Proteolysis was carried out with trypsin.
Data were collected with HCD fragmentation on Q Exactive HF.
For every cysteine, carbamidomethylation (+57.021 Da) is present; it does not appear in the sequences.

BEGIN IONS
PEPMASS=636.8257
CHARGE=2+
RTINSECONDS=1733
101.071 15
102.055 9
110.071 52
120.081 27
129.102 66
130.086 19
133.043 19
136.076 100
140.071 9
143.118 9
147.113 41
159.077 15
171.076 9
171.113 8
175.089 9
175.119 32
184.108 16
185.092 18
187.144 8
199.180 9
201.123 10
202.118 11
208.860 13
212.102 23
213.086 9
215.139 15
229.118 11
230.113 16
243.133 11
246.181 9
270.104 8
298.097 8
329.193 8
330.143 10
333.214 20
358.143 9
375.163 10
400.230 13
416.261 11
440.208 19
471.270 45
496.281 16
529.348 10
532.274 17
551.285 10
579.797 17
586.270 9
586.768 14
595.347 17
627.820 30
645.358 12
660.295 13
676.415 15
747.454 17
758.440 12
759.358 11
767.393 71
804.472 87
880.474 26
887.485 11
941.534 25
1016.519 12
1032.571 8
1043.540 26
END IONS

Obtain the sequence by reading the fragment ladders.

A neutral mass of 1271.637 Da follows from the precursor at m/z 636.8257 with charge 2+.

y ladder from the C-terminus, baseline water + proton = 19.018:
y1 147.113: +128.095 = K
y2 246.181: +99.068 = V
y3 333.214: +87.033 = S
y4 496.281: +163.067 = Y
y5 595.347: +99.066 = V
y7 767.393: +172.046 = possibly D + G
y8 880.474: +113.081 = L/I
y9 1043.540: +163.066 = Y
Going from the last y ion to the whole peptide (MH+): 229.10 = possibly Q + T

Result: [gap 229.10]YL[gap 172.046]VYSVK, incomplete where a mass is shown. L = Leu or Ile.

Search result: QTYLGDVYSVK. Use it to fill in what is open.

229.10 Da is QT, whose residues add up to 229.106.
172.046 Da is GD, whose residues add up to 172.048.
Its calculated mass is 1271.640 Da, and the precursor gives 1271.637.

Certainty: 0.99
Interpreted peaks:
  136.076 imm. Y
  767.393 y7
  129.102 y1-H2O
  147.113 y1
  627.820 precursor-H2O^2
  880.474 y8
  1043.540 y9
  212.102 b2-H2O
  333.214 y3
  130.086 y1-NH3
  595.347 y5
  230.113 b2
  496.281 y4
  101.071 a1
  660.295 b6-H2O
  202.118 a2
  375.163 b3-H2O
  246.181 y2
  213.086 b2-NH3